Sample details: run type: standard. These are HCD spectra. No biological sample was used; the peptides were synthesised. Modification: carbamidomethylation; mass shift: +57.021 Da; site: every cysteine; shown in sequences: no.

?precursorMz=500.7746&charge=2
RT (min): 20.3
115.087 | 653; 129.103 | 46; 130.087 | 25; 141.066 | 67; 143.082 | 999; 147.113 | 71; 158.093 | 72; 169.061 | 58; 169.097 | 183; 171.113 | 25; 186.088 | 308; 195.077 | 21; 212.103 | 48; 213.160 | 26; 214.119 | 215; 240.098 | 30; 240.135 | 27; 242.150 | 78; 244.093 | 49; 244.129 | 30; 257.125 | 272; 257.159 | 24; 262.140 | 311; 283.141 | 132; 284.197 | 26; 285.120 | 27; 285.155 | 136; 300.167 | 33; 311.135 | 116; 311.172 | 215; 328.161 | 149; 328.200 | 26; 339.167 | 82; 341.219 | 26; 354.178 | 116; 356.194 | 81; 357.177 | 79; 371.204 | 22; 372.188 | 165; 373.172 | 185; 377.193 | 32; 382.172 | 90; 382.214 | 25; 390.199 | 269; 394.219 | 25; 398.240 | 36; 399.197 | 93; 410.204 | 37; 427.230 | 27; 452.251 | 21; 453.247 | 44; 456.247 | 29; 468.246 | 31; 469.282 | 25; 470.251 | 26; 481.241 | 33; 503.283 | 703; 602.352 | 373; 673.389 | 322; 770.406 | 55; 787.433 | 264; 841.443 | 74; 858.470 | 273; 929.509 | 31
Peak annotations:
y1+: 147.113
y2+: 262.140
y3+: 390.199
y4+: 503.283
y5+: 602.352
y6+: 673.389
y7+: 787.433
y7++: 394.219
y8+: 858.470
y9+: 929.509
b2+: 143.082
b3+: 214.119
b4+: 328.161
b5+: 399.197
y1-H2O+: 129.103
y1-NH3+: 130.087
y2-H2O+: 244.129
y3-H2O+: 372.188
y3-NH3+: 373.172
y7-NH3+: 770.406
y8-NH3+: 841.443
y9-H2O++: 456.247
b4-NH3+: 311.135
b5-NH3+: 382.172
b6-NH3+: 481.241
a2+: 115.087
a4+: 300.167
a5+: 371.204
int(AN-CO): 158.093
int(AV): 171.113
int(AN): 186.088
int(VL): 213.160
int(LQ): 242.150
int(QD): 244.093
int(AAN): 257.125
int(AVL): 284.197
int(NAV): 285.155
int(VLQ): 341.219
int(ANAV): 356.194
int(LQD): 357.177
int(NAVL): 398.240
Assignment: AAANAVLQDK, probability 99%
Modified residues: none; Matched intensity: 84%; Measured neutral mass: 999.535 Da; Residues the ladder does not order: none